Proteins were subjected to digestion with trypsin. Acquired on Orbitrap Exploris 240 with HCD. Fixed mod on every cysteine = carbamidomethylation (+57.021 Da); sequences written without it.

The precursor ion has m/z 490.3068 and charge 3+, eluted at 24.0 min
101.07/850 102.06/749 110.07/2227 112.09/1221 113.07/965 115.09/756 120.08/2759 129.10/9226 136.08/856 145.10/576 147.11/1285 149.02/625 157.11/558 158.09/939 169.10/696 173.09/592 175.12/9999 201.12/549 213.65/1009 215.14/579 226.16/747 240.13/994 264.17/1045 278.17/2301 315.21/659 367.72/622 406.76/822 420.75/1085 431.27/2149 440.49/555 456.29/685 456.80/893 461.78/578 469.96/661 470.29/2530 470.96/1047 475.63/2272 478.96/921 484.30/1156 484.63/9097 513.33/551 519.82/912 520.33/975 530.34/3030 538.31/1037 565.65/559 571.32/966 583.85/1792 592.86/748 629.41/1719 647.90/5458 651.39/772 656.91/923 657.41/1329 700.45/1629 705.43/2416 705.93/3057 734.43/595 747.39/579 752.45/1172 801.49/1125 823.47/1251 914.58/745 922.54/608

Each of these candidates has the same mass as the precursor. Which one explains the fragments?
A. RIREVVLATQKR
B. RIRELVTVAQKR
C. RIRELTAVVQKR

The peptide is RIRELTAVVQKR (C).

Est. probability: 0.99
Peaks accounted for: immonium Q (101.07), immonium E (102.06), immonium R-NH3 (112.09), internal TA-CO (145.10), y1-H2O (157.11), y1-NH3 (158.09), internal TA (173.09), y1 (175.12), b3²⁺ (213.65), internal LT (215.14), b4²⁺ (278.17), y5²⁺ (315.21), b7²⁺ (420.75), y3 (431.27), b8-NH3²⁺ (461.78), b8²⁺ (470.29), prec-H2O³⁺ (484.30), prec-NH3³⁺ (484.63), b9²⁺ (519.82), b9²⁺ iso1 (520.33), y4 (530.34), b4-NH3 (538.31), b10²⁺ (583.85), y5 (629.41), b11²⁺ (647.90), b5-NH3 (651.39), y11²⁺ (656.91), y11²⁺ iso1 (657.41), y6 (700.45), b6-NH3 (752.45), y7 (801.49), b7-NH3 (823.47), y8 (914.58), b8-NH3 (922.54)